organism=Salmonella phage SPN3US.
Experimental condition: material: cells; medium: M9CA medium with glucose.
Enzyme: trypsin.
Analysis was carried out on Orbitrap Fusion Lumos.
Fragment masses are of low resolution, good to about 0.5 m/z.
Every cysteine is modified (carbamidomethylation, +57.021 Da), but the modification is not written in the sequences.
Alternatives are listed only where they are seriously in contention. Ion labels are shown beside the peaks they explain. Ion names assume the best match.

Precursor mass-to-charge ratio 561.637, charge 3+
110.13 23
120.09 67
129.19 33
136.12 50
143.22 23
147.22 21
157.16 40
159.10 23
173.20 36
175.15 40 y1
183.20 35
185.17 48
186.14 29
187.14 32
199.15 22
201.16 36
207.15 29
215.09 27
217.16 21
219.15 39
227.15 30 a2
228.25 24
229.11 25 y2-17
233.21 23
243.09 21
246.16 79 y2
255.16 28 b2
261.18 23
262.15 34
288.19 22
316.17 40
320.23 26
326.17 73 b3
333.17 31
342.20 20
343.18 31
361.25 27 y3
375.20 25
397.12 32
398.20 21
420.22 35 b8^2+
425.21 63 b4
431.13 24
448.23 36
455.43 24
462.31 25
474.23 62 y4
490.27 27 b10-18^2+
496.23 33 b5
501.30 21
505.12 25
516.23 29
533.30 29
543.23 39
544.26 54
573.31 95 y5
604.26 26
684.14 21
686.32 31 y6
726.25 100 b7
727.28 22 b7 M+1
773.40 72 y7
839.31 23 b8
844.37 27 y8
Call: (+26.02)-VEAVADDLASLVLDAR (confidence 90%)
Matched intensity: 40%